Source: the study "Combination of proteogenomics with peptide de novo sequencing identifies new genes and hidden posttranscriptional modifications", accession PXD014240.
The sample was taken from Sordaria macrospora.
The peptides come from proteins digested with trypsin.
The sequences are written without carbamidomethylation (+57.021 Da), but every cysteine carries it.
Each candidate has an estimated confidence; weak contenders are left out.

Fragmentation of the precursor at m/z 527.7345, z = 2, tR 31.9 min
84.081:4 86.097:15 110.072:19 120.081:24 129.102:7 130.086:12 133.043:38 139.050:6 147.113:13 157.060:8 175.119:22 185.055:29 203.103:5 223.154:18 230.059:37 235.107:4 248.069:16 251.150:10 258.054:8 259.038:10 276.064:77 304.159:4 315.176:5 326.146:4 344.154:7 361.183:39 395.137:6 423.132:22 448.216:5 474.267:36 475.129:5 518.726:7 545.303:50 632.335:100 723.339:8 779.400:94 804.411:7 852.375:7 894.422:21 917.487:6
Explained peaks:
| m/z | ion |
|---|---|
| 86.097 | imm(L/I) |
| 120.081 | imm(F) |
| 133.043 | a1 |
| 175.119 | y1 |
| 235.107 | FS internal |
| 248.069 | a2 |
| 258.054 | b2-H2O |
| 276.064 | b2 |
| 304.159 | y2 |
| 344.154 | y3-NH3 |
| 361.183 | y3 |
| 395.137 | a3 |
| 423.132 | b3 |
| 474.267 | y4 |
| 518.726 | precursor-H2O^2+ |
| 545.303 | y5 |
| 632.335 | y6 |
| 779.400 | y7 |
| 894.422 | y8 |
Proposed peptide: CDFSALGER
Match probability: 0.99
Mods: only the fixed ones
Elemental formula: C43H67N13O16S
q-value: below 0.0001
Protein: Phytanoyl-CoA dioxygenase family protein (SMACR_03481, A0A8S8ZXQ5)
Observed mass: 1053.454 Da
Stretches of unproven order: none